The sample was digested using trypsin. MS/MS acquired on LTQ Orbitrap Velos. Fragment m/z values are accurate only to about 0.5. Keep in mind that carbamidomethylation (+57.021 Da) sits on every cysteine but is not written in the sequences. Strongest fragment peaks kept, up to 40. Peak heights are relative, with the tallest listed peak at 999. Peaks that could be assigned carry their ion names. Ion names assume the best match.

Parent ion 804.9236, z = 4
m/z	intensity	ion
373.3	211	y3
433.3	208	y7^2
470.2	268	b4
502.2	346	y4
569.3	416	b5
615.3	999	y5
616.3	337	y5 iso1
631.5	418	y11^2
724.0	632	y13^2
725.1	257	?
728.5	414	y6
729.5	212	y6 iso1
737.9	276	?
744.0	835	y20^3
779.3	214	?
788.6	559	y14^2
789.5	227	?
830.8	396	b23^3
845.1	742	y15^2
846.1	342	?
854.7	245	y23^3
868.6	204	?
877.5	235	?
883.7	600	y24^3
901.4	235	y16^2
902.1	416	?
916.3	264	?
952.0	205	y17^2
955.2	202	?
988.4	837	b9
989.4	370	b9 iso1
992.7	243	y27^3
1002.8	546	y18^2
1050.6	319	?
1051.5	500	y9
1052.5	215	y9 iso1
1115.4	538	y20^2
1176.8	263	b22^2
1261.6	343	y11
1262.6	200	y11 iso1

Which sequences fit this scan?
KIIDVSGCDPQTTLLEGKPLADHLLEPTR (secure, 99%)

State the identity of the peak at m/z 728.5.
The ion y6 accounts for m/z 728.5: the last 6 residues (LLEPTR), charge 1+.

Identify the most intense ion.
mz=615.3; ion=y5; description=the last 5 residues (LEPTR), charge 1+

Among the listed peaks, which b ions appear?
b4, b5, b9, b22 and b23.